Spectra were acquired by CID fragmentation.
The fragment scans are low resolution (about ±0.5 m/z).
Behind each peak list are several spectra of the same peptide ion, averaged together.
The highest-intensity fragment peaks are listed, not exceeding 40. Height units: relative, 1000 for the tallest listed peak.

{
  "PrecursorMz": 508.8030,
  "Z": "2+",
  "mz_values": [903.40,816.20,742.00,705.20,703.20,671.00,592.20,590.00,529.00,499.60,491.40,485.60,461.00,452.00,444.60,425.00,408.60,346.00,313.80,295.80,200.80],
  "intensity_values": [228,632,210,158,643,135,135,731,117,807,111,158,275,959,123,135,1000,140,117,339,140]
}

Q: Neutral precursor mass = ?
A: Using (m/z − 1.00728) × 2, the mass is 1015.591 Da.

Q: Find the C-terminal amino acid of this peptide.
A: The residue is lysine (K).

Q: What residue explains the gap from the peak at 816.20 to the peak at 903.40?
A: The difference is 87.20, which corresponds to serine (S), residue mass 87.03.

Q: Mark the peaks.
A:
346.00  y3 +AKK
461.00  y4 +D
590.00  y5 +E
703.20  y6 +L
816.20  y7 +L
408.60  y7²⁺
903.40  y8 +S
452.00  y8²⁺
200.80  b2 +IS
313.80  b3 +L
671.00  b6 +LED
742.00  b7 +A
295.80  y5²⁺ or b3-H2O
499.60  parent-H2O²⁺

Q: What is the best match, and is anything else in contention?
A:
  ISLLEDAKK - very strong